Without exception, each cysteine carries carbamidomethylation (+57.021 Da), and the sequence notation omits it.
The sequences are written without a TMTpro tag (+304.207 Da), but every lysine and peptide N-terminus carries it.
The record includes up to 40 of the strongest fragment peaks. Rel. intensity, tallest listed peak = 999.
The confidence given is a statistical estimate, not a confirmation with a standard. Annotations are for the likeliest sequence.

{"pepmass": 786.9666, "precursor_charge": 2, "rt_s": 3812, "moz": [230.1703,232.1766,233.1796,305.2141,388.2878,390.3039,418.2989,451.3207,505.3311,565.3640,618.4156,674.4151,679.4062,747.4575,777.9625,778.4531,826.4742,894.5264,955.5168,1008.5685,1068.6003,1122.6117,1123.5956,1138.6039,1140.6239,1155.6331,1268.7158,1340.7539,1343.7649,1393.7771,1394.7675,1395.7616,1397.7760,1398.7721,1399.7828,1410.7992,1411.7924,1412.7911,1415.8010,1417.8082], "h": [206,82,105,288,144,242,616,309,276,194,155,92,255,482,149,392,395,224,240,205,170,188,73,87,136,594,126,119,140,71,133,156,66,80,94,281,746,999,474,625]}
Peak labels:
451.3207,y(1)+ +K
565.3640,y(2)+ +N
679.4062,y(3)+ +N
826.4742,y(4)+ +F
955.5168,y(5)+ +E
1068.6003,y(6)+ +L
1155.6331,y(7)+ +S
418.2989,b(1)+ +I
505.3311,b(2)+ +S
618.4156,b(3)+ +L
747.4575,b(4)+ +E
894.5264,b(5)+ +F
1008.5685,b(6)+ +N
1122.6117,b(7)+ +N
1138.6039,y(7)-NH3+
390.3039,a(1)+
777.9625,p-H2O++
778.4531,p-NH3++
305.2141,intact tag
Top candidate: ISLEFNNK
Confidence: secure
Calculated monoisotopic mass: 1571.9168 Da
Precursor mass error: +1.1 ppm
Share of listed intensity explained: 52%
Backbone bonds with an ion: 7 of 7
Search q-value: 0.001
Source protein: Diacylglycerol kinase eta (Dgkh, D3YXJ0)
Protein positions: 775-782
Protein's organism: Mus musculus
Observed mass: 1571.919 Da
Order not shown by the fragments: none

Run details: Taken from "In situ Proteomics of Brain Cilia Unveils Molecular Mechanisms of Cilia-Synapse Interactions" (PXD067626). Species: Mus musculus. Recorded for this sample: extract: streptavidin-enriched biotinylated proteins; fraction: fraction 8. The protease used was trypsin. Which fragmentation method? HCD.